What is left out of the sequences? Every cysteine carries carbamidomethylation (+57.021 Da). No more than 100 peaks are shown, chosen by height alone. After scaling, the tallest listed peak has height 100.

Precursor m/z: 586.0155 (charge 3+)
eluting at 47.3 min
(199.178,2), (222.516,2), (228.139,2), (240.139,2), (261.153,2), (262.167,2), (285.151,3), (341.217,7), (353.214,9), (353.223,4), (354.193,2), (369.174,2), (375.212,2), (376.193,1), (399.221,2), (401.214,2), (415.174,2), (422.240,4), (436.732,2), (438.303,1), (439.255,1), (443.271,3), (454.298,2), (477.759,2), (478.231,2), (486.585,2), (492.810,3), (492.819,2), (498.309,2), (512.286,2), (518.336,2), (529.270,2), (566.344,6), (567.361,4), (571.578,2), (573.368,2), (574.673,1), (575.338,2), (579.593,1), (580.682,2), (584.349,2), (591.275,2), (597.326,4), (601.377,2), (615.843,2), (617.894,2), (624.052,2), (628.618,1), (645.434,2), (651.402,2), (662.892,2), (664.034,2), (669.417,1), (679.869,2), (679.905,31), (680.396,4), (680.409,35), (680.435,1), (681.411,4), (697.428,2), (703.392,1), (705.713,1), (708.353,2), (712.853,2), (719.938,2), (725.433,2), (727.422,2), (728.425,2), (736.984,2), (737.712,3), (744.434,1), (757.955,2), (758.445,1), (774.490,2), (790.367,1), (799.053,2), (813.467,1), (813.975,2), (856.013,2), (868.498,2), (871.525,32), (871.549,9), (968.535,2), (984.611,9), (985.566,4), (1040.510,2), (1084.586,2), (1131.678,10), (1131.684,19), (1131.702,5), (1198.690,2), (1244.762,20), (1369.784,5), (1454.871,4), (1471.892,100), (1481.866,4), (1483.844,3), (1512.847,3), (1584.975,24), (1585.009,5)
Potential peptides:
1. GNIINIFLPEKELKK - 99%
Share of listed intensity explained: 58%
Bond coverage: 8 of 14
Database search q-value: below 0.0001
Neutral mass: 1755.025 Da
Order taken from the database: G1-N2, P9-E10, K11-K15
Labelled peaks:
  341.217 internal NII
  492.810 y8^2
  512.286 b5
  566.344 y9^2
  597.326 internal PEKEL
  645.434 y5
  679.905 y11^2
  680.409 y11^2 iso1
  868.498 b8-NH3
  871.525 y7
  984.611 y8
  1131.678 y9
  1244.762 y10
  1454.871 y12-NH3
  1471.892 y12
  1584.975 y13

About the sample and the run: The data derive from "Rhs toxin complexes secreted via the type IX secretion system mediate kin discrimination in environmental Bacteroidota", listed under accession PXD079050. Species: Chryseobacterium nematophagum. Sample conditions: material: culture supernatant (secreted proteins); time: overnight culture; extract: TCA precipitation. Protein cleavage by trypsin. Instrument | timsTOF HT.